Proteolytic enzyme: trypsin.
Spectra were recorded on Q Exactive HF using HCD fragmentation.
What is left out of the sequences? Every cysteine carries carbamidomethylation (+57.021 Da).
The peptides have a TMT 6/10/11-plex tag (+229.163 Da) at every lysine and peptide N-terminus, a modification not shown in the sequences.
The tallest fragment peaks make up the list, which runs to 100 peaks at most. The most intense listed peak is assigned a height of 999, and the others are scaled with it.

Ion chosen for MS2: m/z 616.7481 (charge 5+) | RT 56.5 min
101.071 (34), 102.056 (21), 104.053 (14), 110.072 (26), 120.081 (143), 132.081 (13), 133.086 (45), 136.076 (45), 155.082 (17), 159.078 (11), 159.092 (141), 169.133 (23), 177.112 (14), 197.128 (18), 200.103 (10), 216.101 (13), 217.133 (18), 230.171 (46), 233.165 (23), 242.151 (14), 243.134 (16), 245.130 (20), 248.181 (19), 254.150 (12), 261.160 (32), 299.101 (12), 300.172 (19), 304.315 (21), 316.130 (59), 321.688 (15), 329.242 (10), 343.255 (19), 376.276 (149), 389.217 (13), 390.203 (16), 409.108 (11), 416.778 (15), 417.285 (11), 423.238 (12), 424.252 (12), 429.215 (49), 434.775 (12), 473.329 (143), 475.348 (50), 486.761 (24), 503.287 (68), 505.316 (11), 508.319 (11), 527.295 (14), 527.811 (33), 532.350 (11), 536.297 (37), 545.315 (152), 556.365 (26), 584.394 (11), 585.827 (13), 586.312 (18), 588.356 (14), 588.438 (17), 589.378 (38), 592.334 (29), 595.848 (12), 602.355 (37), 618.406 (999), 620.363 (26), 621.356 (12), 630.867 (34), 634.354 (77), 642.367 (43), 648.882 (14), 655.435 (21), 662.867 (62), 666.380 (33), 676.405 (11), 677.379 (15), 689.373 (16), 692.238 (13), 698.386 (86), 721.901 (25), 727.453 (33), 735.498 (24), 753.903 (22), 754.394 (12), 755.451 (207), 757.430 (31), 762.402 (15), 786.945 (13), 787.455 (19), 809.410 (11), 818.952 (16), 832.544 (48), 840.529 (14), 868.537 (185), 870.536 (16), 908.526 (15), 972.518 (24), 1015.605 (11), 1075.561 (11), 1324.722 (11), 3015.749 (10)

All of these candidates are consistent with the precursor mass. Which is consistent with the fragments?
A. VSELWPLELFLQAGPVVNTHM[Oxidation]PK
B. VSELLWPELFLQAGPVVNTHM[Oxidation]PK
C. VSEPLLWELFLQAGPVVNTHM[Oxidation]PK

Choose C, VSEPLLWELFLQAGPVVNTHM[Oxidation]PK. Totals of matched b and y ions: 17 for A, 17 for B and 20 for C.

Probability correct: 99%
What each peak is: b5 (755.451); b6 (868.537); b3 (545.315); y1 (376.276); y2 (473.329); imm F (120.081); imm W (159.092); y11^2+ (698.386); y9^2+ (634.354); ELFL internal (503.287); y10^2+ (662.867); WE internal (316.130); LWE internal (429.215); whole tag (230.171); b4 (642.367); y3-H2O (602.355); y7^2+ (536.297); imm Q (101.071); y10-CH4SO^2+ (630.867); a5 (727.453); LF internal (261.160); y4 (757.430); imm H (110.072); y3-CH4SO (556.365); y3 (620.363); y6 (972.518); y6^2+ (486.761); PV-CO internal (169.133); LF-CO internal (233.165); y12-NH3^2+ (753.903); imm E (102.056); LW internal (300.172); PV internal (197.128); GP internal (155.082); ELF internal (390.203); y11-H2O^2+ (689.373); EL internal (243.134); y13^2+ (818.952); y12^2+ (762.402); b3-H2O (527.295); imm M (104.053); LQ internal (242.151); y8^2+ (585.827); FLQ internal (389.217); GPV internal (254.150); y9^3+ (423.238); y10 (1324.722); QA internal (200.103); b1 (329.242)